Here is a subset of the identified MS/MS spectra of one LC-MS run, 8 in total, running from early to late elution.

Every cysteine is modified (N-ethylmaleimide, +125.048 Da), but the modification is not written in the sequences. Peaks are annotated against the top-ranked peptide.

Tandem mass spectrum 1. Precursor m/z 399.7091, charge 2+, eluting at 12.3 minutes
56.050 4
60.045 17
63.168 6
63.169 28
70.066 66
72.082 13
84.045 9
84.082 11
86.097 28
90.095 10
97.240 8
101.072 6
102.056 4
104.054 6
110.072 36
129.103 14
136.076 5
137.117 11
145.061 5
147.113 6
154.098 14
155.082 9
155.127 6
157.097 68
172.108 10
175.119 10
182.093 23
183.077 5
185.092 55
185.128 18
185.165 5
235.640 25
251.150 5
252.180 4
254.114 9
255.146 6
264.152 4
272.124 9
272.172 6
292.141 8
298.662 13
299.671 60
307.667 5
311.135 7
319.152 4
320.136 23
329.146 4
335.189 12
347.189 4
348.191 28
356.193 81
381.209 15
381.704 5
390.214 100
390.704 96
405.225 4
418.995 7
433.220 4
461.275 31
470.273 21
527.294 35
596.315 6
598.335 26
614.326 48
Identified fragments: 60.045 [a1+] | 70.066 [imm(P)] | 145.061 [SG internal] | 155.082 [GP internal] | 157.097 [a2+] | 175.119 [y1+] | 185.092 [b2+] | 235.640 [y4++] | 254.114 [b3-H2O+] | 255.146 [y2-NH3+] | 264.152 [y5++] | 272.124 [b3+] | 272.172 [y2+] | 298.662 [y6-H2O++] | 307.667 [y6++] | 311.135 [b4-H2O+] | 329.146 [b4+] | 347.189 [y7-H2O++] | 356.193 [y7++] | 390.704 [p-H2O++] | 470.273 [y4+] | 527.294 [y5+] | 596.315 [y6-H2O+] | 614.326 [y6+]
Ranked matches: {"SPSGPTPR": 0.99}
Elemental formula: C33H55N11O12
Precursor error: +0.6 ppm
Share of listed intensity explained: 49%
Bond coverage: 6 of 7
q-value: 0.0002
Residues the ladder does not order: P5-T6

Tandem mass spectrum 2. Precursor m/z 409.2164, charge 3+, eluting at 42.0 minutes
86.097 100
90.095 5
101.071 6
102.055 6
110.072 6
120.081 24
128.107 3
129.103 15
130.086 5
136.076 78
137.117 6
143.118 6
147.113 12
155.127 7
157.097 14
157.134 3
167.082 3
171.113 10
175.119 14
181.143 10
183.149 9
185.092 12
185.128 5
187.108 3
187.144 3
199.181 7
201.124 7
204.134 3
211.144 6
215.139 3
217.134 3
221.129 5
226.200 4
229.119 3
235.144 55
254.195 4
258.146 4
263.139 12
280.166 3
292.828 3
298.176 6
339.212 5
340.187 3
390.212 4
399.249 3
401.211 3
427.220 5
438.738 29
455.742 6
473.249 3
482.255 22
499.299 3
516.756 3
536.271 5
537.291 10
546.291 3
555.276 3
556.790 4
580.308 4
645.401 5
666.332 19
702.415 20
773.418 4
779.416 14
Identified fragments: 86.097 [imm(L/I)] | 101.071 [imm(Q)] | 102.055 [imm(E)] | 110.072 [imm(H)] | 136.076 [imm(Y)] | 157.097 [SP-CO internal] | 167.082 [SP-H2O internal] | 175.119 [y1+] | 183.149 [PL-CO internal] | 185.092 [SP internal] | 187.108 [VS internal] | 211.144 [PL internal] | 235.144 [a2+] | 263.139 [b2+] | 280.166 [SPL-H2O internal] | 292.828 [y7+++] | 298.176 [SPL internal] | 340.187 [PLE internal] | 390.212 [y6++] | 427.220 [SPLE internal] | 438.738 [y7++] | 473.249 [y8-H2O++] | 482.255 [y8++] | 537.291 [y4+] | 666.332 [y5+] | 779.416 [y6+]
Ranked matches: {"YVSPLEQPHR": 0.99}
Elemental formula: C55H84N16O16
Precursor error: +1.8 ppm
Share of listed intensity explained: 66%
Bond coverage: 6 of 9
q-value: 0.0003
Residues the ladder does not order: Y1-V2, Q7-H9

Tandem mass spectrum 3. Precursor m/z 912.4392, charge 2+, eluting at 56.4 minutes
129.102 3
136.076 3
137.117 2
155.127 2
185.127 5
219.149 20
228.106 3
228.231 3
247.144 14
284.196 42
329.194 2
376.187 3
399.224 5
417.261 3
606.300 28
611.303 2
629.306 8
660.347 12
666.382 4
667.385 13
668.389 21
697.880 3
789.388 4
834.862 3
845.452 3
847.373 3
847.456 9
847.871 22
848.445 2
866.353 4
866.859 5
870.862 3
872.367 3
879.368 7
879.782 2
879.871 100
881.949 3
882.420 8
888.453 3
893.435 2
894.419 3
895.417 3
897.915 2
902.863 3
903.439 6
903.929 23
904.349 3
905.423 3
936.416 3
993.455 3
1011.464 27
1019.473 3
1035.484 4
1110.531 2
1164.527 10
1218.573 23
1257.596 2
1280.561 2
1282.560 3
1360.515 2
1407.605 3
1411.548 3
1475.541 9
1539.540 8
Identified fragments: 136.076 [imm(Y)] | 329.194 [y3+] | 417.261 [b3+] | 606.300 [y5+] | 660.347 [b5+] | 789.388 [b6+] | 847.373 [y14-NH3++] | 888.453 [b7+] | 903.439 [p-H2O++] | 903.929 [p-NH3++] | 936.416 [y8+] | 1035.484 [y9+] | 1164.527 [y10+] | 1218.573 [b10+] | 1407.605 [y12+]
Ranked matches: {"IFRQDEVSQDYNGPR": 0.90}
Elemental formula: C78H118N24O27
Precursor error: +2.2 ppm
Share of listed intensity explained: 24%
Bond coverage: 6 of 14
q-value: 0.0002
Residues the ladder does not order: I1-R3, Q4-D5, S8-D10, Y11-N12, G13-R15

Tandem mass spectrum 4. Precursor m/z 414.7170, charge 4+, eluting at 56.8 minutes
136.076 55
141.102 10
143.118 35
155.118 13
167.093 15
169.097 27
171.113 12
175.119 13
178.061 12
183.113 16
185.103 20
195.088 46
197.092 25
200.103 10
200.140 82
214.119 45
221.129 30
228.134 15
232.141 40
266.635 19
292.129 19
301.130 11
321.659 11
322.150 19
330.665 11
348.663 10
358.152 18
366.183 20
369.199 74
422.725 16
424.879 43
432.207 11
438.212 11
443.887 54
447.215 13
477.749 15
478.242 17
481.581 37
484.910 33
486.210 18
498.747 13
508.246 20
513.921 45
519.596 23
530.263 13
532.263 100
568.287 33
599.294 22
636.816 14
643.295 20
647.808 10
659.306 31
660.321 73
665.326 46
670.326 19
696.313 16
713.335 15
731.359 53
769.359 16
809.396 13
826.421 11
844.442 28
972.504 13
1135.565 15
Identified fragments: 136.076 [imm(Y)] | 143.118 [IG-CO internal] | 167.093 [GH-CO internal] | 171.113 [IG internal] | 175.119 [y1+] | 185.103 [y3++] | 195.088 [GH internal] | 197.092 [b2-NH3+] | 200.103 [AQ internal] | 200.140 [NI-CO internal] | 214.119 [b2+] | 228.134 [NI internal] | 232.141 [y2+] | 266.635 [y4++] | 292.129 [YQ internal] | 301.130 [HY internal] | 322.150 [y5-NH3++] | 330.665 [y5++] | 358.152 [GHY internal] | 366.183 [y6++] | 369.199 [y3+] | 422.725 [y7++] | 424.879 [y10+++] | 443.887 [y11+++] | 478.242 [y8-NH3++] | 481.581 [y12+++] | 486.210 [GHYQ internal] | 519.596 [y13+++] | 532.263 [y4+] | 568.287 [y9++] | 636.816 [y10++] | 643.295 [y5-NH3+] | 660.321 [y5+] | 665.326 [y11++] | 731.359 [y6+] | 844.442 [y7+] | 972.504 [y8+] | 1135.565 [y9+]
Ranked matches: {"VNIGHYQLAQYHGR": 0.99}
Elemental formula: C74H110N24O20
Precursor error: +3.7 ppm
Share of listed intensity explained: 72%
Bond coverage: 13 of 13
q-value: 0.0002
Residues the ladder does not order: none

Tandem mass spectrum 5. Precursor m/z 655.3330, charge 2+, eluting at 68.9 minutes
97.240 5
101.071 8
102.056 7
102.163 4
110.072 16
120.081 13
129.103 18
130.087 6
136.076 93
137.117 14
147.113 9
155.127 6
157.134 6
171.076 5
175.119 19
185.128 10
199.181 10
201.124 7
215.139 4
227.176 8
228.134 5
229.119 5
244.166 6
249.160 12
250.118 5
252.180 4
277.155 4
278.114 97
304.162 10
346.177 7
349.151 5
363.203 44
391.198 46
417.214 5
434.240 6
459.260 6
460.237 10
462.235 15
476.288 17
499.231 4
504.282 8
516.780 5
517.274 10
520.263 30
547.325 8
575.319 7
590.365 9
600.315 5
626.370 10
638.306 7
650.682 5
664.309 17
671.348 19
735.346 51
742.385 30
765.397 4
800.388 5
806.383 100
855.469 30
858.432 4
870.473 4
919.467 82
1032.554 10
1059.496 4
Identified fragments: 102.056 [imm(E)] | 136.076 [imm(Y)] | 157.134 [LA-CO internal] | 175.119 [y1+] | 185.128 [LA internal] | 199.181 [IL-CO internal] | 201.124 [VE-CO internal] | 227.176 [IL internal] | 229.119 [VE internal] | 249.160 [YI-CO internal] | 250.118 [a3+] | 277.155 [YI internal] | 278.114 [b3+] | 304.162 [y2+] | 363.203 [a4+] | 391.198 [b4+] | 460.237 [y8++] | 476.288 [a5+] | 504.282 [b5+] | 516.780 [y9++] | 517.274 [y4+] | 547.325 [a6+] | 575.319 [b6+] | 600.315 [y5-CH4SO+] | 664.309 [y5+] | 671.348 [y6-CH4SO+] | 735.346 [y6+] | 742.385 [y7-CH4SO+] | 806.383 [y7+] | 855.469 [y8-CH4SO+] | 919.467 [y8+] | 1032.554 [y9+]
Ranked matches: {"GGYILAAM[Oxidation]NVER": 0.99}
Elemental formula: C56H92N16O18S
Precursor error: +1.4 ppm
Share of listed intensity explained: 76%
Bond coverage: 8 of 11
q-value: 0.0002
Residues the ladder does not order: G1-Y3, N9-V10

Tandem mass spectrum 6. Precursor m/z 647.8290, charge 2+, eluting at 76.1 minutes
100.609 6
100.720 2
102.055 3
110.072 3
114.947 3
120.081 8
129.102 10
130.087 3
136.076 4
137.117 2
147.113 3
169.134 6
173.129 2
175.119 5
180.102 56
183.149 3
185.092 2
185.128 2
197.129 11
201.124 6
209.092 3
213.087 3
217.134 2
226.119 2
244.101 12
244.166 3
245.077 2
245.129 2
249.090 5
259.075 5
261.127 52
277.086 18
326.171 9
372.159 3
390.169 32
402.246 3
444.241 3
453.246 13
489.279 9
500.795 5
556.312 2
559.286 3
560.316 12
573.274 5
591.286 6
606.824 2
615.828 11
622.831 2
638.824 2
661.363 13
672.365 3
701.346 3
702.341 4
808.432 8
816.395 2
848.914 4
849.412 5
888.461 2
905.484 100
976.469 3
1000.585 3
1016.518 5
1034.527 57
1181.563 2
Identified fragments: 102.055 [imm(E)] | 120.081 [imm(F)] | 175.119 [y1+] | 197.129 [b2-CH4SO+] | 217.134 [PF-CO internal] | 245.129 [PF internal] | 249.090 [M[Oxidation]E-CO internal] | 259.075 [M[Oxidation]E-H2O internal] | 261.127 [b2+] | 277.086 [M[Oxidation]E internal] | 326.171 [b3-CH4SO+] | 372.159 [b3-H2O+] | 390.169 [b3+] | 402.246 [y3+] | 444.241 [y8-H2O++] | 453.246 [y8++] | 489.279 [y4+] | 559.286 [y10-CH4SO++] | 560.316 [y5+] | 591.286 [y10++] | 615.828 [p-CH4SO++] | 638.824 [p-H2O++] | 661.363 [y6+] | 808.432 [y7+] | 888.461 [y8-NH3+] | 905.484 [y8+] | 1016.518 [y9-H2O+] | 1034.527 [y9+] | 1181.563 [y10+]
Ranked matches: {"IM[Oxidation]EPFTASNLR": 0.99}
Elemental formula: C56H91N15O18S
Precursor error: +3.6 ppm
Share of listed intensity explained: 69%
Bond coverage: 9 of 10
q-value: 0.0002
Residues the ladder does not order: N9-L10

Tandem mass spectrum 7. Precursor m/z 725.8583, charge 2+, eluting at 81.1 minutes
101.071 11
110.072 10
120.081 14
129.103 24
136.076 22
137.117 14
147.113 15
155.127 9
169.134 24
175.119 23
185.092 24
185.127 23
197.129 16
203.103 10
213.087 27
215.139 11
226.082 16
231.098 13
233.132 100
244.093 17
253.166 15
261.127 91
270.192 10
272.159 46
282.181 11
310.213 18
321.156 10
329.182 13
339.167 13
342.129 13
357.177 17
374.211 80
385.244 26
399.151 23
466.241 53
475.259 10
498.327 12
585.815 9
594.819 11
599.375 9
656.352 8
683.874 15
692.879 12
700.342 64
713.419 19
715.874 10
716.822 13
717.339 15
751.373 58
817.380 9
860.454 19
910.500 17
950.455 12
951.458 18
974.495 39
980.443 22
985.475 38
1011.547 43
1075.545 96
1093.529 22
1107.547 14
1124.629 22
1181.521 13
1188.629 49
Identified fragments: 101.071 [imm(Q)] | 136.076 [imm(Y)] | 175.119 [y1+] | 253.166 [b2-NH3+] | 270.192 [b2+] | 321.156 [y2-NH3+] | 339.167 [y5-NH3++] | 357.177 [LDQ internal] | 466.241 [y3+] | 700.342 [b5+] | 717.339 [p-NH3++] | 751.373 [y6+] | 985.475 [b8+] | 1181.521 [y9+]
Ranked matches: {"IRWEDGLDQYR": 0.90}
Elemental formula: C64H95N19O20
Precursor error: +1.4 ppm
Share of listed intensity explained: 23%
Bond coverage: 4 of 10
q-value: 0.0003
Residues the ladder does not order: I1-R2, W3-D5, G6-D8, Q9-Y10

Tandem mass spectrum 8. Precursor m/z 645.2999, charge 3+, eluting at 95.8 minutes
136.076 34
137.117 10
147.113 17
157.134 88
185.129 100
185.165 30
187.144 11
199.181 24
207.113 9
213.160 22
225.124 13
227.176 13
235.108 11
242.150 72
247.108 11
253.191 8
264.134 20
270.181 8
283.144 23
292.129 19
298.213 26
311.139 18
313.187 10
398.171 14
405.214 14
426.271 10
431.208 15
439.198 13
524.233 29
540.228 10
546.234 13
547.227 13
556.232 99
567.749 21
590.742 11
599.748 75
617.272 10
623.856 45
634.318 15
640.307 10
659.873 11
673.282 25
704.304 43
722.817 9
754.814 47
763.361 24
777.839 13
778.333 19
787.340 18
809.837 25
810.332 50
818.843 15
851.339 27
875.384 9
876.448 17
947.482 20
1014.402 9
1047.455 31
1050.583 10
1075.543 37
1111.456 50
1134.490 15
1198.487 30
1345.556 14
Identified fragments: 136.076 [imm(Y)] | 147.113 [y1+] | 157.134 [a2+] | 185.129 [b2+] | 199.181 [LI-CO internal] | 207.113 [FS-CO internal] | 227.176 [LI internal] | 235.108 [FS internal] | 242.150 [IQ internal] | 264.134 [QY-CO internal] | 283.144 [YF-CO internal] | 292.129 [QY internal] | 298.213 [b3+] | 311.139 [YF internal] | 398.171 [YFS internal] | 405.214 [IQY internal] | 426.271 [b4+] | 431.208 [y3+] | 439.198 [QYF internal] | 524.233 [y9-CH4SO++] | 546.234 [y4+] | 547.227 [y9-H2O++] | 556.232 [y9++] | 567.749 [y10-CH4SO++] | 590.742 [y10-H2O++] | 599.748 [y10++] | 617.272 [y5+] | 640.307 [y6-CH4SO+] | 673.282 [y11++] | 704.304 [y6+] | 722.817 [y12-CH4SO++] | 754.814 [y12++] | 787.340 [y7-CH4SO+] | 809.837 [y13-H2O++] | 810.332 [y13-NH3++] | 818.843 [y13++] | 851.339 [y7+] | 875.384 [y14++] | 1014.402 [y8+] | 1047.455 [y9-CH4SO+] | 1111.456 [y9+] | 1134.490 [y10-CH4SO+] | 1198.487 [y10+] | 1345.556 [y11+]
Ranked matches: {"ALIQYFSPYM[Oxidation]SADM[Oxidation]HK": 0.99}
Elemental formula: C87H128N20O26S2
Precursor error: +1.5 ppm
Share of listed intensity explained: 78%
Bond coverage: 13 of 15
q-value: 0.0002
Residues the ladder does not order: A1-L2, M14-H15

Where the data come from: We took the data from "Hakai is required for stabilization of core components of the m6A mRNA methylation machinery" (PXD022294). In terms of species, the sample is from Drosophila melanogaster. Sample details: strain: S2R+; material: cells; silac mix: Hakai knockdown (heavy) vs lacZ control knockdown (light), forward. Proteins were proteolysed with trypsin. Fragmentation was carried out by HCD, with Q Exactive Plus as the instrument.